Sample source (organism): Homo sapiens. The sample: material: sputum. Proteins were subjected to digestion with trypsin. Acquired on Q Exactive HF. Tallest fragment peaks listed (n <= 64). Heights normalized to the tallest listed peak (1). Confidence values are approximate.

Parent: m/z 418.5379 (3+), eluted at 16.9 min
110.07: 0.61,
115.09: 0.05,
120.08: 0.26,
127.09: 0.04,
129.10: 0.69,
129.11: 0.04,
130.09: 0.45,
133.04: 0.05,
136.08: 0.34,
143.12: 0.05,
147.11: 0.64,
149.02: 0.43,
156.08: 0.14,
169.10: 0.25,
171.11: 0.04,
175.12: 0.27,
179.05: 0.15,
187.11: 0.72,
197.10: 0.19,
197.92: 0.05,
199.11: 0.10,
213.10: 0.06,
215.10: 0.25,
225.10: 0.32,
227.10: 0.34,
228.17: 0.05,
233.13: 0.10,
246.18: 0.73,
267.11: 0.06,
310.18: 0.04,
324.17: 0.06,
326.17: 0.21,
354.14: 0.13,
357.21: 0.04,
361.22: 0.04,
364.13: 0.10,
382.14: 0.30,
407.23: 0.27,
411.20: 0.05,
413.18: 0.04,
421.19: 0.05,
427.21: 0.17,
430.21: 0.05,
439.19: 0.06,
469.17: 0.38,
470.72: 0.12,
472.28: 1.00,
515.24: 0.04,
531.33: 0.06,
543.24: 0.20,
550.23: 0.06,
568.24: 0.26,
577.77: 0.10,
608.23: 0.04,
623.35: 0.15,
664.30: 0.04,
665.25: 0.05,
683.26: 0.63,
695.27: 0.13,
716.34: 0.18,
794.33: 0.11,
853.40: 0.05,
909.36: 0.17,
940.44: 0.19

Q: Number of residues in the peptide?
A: Number of residues: 11.

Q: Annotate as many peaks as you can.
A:
mz,ion
147.11,y1 +K
246.18,y2 +V
472.28,y4 +PE
716.34,y6 +ED
853.40,y7 +H
427.21,y7++
940.44,y8 +S
470.72,y8++
577.77,y10++ +DV
215.10,b2 +VD
129.10,y1-H2O
130.09,y1-NH3
228.17,y2-H2O
357.21,y3-H2O
187.11,a2
197.10,int SH-CO
199.11,int PE-CO
225.10,int SH
227.10,int PE
267.11,int HE
324.17,int VSH
326.17,int PEV
354.14,int SHE
364.13,int HED-H2O
382.14,int HED
439.19,int DVSH
469.17,int SHED
110.07,immonium H

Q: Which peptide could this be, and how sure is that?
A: VDVSHEDPEVK (0.99)

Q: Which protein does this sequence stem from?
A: Immunoglobulin gamma-1 heavy chain (P0DOX5), residues 266 to 276; it is shared, with other genes numbering 1.

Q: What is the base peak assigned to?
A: Ion: y4. m/z: 472.28. Corresponds to the last 4 residues (PEVK), charge 1+.

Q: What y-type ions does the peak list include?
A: y1, y2, y4, y6, y7, y8 and y10.

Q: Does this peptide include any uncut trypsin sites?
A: No.